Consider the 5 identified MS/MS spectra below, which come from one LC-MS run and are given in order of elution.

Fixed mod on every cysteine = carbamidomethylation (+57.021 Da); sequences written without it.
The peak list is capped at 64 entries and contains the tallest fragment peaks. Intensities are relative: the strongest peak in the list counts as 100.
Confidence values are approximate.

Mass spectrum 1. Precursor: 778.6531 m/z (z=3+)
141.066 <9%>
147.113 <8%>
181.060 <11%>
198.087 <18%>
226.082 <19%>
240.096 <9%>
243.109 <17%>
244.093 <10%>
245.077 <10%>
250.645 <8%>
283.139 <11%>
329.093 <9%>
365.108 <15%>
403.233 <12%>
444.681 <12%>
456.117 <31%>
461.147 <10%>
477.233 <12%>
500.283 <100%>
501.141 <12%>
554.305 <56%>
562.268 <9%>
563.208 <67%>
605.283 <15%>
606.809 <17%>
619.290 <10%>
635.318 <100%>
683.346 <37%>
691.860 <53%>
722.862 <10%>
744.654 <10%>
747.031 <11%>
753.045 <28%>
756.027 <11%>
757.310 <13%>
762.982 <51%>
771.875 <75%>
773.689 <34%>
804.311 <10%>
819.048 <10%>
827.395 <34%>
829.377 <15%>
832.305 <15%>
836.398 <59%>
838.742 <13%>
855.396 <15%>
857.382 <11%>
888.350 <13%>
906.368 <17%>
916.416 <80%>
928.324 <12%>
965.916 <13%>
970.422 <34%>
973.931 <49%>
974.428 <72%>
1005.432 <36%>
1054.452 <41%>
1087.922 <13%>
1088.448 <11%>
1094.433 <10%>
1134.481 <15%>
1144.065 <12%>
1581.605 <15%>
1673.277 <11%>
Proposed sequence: [+42.0106]-QGCDCECLGGGRISHQSQDK
Confidence in the match: good, 90%
Interpreted peaks:
147.113: y1
477.233: y4
605.283: y5
606.809: y11(2+)
635.318: y12(2+)
683.346: y13-NH3(2+)
691.860: y13(2+)
771.875: y14(2+)
827.395: y15-H2O(2+)
829.377: y7
836.398: y15(2+)
916.416: y16(2+)
973.931: y17(2+)
974.428: y17(2+) 13C
1094.433: b19(2+)

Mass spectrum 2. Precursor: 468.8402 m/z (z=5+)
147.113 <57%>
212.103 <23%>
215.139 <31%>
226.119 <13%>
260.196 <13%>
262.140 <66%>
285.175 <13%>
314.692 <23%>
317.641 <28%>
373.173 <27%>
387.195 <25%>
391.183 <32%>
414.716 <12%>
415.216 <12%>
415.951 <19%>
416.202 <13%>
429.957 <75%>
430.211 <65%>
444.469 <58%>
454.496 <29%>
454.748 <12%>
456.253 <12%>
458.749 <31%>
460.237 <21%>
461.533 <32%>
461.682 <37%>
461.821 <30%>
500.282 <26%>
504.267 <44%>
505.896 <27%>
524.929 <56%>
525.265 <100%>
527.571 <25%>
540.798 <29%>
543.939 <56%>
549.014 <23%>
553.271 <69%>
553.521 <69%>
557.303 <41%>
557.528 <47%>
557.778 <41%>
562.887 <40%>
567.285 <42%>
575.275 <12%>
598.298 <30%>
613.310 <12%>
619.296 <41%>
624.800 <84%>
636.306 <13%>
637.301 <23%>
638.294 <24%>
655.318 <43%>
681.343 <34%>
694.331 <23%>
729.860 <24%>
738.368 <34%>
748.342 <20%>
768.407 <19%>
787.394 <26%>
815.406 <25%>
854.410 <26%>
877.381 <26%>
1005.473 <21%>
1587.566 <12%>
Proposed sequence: LERTPNGPNIDKKEEDLEDK
Confidence in the match: firm, 99%
Interpreted peaks:
147.113: y1
215.139: a2
262.140: y2
373.173: y3-H2O
391.183: y3
500.282: b4
504.267: y4
524.929: y13(3+)
525.265: y13(3+) 13C
543.939: y14(3+)
567.285: y9(2+)
619.296: y5
624.800: y10(2+)
681.343: y11(2+)
729.860: y12-NH3(2+)
738.368: y12(2+)
748.342: y6
768.407: b7
815.406: y14(2+)
877.381: y7
1005.473: y8

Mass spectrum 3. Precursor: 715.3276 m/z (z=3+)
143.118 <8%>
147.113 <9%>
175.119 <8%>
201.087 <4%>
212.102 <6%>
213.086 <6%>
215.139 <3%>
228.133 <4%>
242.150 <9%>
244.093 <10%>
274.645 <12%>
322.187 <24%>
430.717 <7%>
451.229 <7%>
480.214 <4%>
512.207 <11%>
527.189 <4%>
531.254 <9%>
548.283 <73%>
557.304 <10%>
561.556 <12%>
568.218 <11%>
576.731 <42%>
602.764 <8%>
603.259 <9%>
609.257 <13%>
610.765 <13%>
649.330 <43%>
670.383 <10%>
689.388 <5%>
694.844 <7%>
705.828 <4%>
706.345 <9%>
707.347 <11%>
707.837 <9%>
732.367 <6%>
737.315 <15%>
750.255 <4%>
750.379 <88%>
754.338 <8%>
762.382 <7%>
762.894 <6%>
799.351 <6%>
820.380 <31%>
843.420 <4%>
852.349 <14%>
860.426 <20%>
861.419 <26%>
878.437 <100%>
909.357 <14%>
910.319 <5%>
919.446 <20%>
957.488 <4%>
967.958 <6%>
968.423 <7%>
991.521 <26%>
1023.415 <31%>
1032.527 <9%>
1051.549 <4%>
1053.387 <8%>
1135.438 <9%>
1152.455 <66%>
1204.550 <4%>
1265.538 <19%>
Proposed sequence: VNEHEQDGNELQTTPEFR via the M+1 peak
Confidence in the match: good, 90%
Interpreted peaks:
175.119: y1
242.150: int(LQ)
244.093: int(NE)
274.645: y4(2+)
322.187: y2
430.717: y7-H2O(2+)
451.229: y3
512.207: b9(2+)
531.254: y4-NH3
548.283: y4
568.218: b10-NH3(2+)
576.731: b10(2+)
609.257: b5
649.330: y5
732.367: y6-H2O
737.315: b6
750.379: y6
852.349: b7
860.426: y7-H2O
878.437: y7
991.521: y8
1023.415: b9
1135.438: b10-NH3
1152.455: b10
1265.538: b11

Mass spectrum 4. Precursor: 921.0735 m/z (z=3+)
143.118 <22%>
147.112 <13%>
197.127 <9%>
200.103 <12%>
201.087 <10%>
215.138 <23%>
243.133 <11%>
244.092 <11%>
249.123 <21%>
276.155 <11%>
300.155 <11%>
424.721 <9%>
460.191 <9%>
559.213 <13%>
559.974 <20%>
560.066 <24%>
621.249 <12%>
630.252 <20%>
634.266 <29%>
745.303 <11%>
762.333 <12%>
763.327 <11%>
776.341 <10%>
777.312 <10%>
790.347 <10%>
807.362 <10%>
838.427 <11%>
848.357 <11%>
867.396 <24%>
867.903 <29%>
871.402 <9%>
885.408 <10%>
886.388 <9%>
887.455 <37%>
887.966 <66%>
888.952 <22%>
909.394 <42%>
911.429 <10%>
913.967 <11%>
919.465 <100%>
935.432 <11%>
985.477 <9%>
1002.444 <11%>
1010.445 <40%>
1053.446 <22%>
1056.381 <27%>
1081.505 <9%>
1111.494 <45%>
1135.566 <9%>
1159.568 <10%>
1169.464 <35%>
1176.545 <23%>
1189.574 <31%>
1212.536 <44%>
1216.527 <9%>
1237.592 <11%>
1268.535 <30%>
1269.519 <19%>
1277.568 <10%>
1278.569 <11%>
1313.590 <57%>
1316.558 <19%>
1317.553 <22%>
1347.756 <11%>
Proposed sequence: EFGDQAEAAQDATLTTTTFQNEDEK via the M+1 peak
Confidence in the match: good, 85%
Other possibilities: something else, speculative, 15%
Interpreted peaks:
147.112: y1
249.123: a2
276.155: y2
559.213: b5-H2O
630.252: b6-H2O
634.266: y5
745.303: y6-NH3
762.333: y6
777.312: b7
848.357: b8
909.394: y7
1010.445: y8
1111.494: y9
1212.536: y10
1313.590: y11
1316.558: b13-H2O
1317.553: b13-H2O 13C

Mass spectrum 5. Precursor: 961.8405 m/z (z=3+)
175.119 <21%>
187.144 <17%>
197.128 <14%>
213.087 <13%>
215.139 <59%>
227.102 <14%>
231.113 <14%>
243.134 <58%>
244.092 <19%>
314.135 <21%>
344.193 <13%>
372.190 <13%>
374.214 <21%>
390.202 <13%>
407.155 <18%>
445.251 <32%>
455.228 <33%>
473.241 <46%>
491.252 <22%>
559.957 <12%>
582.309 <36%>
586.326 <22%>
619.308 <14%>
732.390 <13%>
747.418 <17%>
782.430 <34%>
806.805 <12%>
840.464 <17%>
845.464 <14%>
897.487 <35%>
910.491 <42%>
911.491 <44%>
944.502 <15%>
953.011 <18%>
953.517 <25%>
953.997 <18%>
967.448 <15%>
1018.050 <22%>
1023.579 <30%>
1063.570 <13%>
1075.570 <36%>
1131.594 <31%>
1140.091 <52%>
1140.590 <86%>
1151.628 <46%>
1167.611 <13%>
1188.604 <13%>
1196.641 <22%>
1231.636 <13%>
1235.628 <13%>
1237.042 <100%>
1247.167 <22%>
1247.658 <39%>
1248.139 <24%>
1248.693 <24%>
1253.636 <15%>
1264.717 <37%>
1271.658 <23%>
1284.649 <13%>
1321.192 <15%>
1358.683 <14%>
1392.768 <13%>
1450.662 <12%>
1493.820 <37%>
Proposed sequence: ELFTIEDLQNSVTQLQLQSLHAAQR via the M+1 peak
Confidence in the match: good, 90%
Interpreted peaks:
175.119: y1
215.139: a2
243.134: b2
372.190: b3-H2O
374.214: y3
390.202: b3
445.251: y4
473.241: b4-H2O
491.252: b4
582.309: y5
586.326: b5-H2O
747.418: y13(2+)
782.430: y7
840.464: y15(2+)
897.487: y16(2+)
910.491: y8
911.491: y8 13C
953.011: y17-NH3(2+)
953.517: y17-NH3(2+) 13C
1018.050: y18(2+)
1023.579: y9
1075.570: y19(2+)
1131.594: y20-NH3(2+)
1140.091: y20(2+)
1140.590: y20(2+) 13C
1151.628: y10
1196.641: y21(2+)
1247.167: y22(2+)
1247.658: y22(2+) 13C
1264.717: y11
1392.768: y12
1493.820: y13

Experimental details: The sample comes from Homo sapiens. Sample details: strain: NB4; material: cells; medium: RPMI-1640; method: label-free nanoLC-MS/MS, Q Exactive, Top10 HCD. The peptides come from proteins digested with trypsin. Which fragmentation method? HCD.